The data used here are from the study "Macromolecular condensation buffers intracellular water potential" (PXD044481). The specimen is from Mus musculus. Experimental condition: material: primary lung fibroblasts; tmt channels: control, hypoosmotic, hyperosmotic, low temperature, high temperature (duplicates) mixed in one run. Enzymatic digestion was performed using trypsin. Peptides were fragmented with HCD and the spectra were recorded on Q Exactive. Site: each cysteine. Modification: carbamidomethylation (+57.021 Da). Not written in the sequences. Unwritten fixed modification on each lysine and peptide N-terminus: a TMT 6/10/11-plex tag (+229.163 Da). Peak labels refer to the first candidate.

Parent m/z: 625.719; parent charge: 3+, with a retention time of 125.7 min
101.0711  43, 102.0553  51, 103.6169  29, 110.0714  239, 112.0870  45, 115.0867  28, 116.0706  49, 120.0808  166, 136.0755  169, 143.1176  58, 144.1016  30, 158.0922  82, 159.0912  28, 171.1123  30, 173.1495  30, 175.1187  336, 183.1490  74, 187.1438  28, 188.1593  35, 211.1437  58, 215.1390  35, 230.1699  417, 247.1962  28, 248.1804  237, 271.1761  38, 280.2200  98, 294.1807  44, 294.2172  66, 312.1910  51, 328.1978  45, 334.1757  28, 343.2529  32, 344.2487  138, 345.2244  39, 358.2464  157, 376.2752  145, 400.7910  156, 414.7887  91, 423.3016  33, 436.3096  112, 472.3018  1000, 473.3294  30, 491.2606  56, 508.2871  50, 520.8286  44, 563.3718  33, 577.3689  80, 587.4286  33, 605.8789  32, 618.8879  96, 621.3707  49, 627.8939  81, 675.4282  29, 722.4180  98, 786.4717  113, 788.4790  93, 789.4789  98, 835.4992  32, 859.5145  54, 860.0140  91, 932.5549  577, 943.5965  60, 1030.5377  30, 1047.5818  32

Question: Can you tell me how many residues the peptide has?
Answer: 12 amino acid residues.

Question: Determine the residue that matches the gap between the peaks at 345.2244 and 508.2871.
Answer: The spacing of 163.0627 matches tyrosine (Y), whose residue mass is 163.0633.

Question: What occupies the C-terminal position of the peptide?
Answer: Arginine, symbol R.

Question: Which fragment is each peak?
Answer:
- 175.1187: y1 +R
- 345.2244: y3 +GI
- 508.2871: y4 +Y
- 621.3707: y5 +I
- 722.4180: y6 +T
- 835.4992: y7 +L
- 932.5549: y8 +P
- 1047.5818: y9 +D
- 587.4286: b1 +K
- 294.2172: b1^2+
- 358.2464: b2^2+ +Q
- 414.7887: b3^2+ +L
- 943.5965: b4 +D
- 472.3018: b4^2+
- 520.8286: b5^2+ +P
- 577.3689: b6^2+ +L
- 627.8939: b7^2+ +T
- 158.0922: y1-17
- 271.1761: y2-17
- 328.1978: y3-17
- 491.2606: y4-17
- 618.8879: b7-18^2+
- 675.4282: b8-18^2+
- 143.1176: GI-28 internal
- 171.1123: GI internal
- 183.1490: PL-28 internal
- 187.1438: LT-28 internal
- 211.1437: PL internal
- 215.1390: LT internal
- 294.1807: PLT-18 internal
- 312.1910: PLT internal
- 334.1757: IYG internal
- 101.0711: Q immonium
- 112.0870: R-17 immonium
- 136.0755: Y immonium
- 230.1699: tag ion

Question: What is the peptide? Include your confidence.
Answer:
1) KQLDPLTIYGIR - 99%

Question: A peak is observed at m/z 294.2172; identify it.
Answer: m/z 294.2172: b1^2+, the first residue (K), charge 2+.

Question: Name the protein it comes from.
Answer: Protein BANP (Banp, Q8VBU8), residues 287 to 298.

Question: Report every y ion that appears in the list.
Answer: y1, y3, y4, y5, y6, y7, y8 and y9.

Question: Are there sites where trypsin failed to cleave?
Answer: 1 (after K1).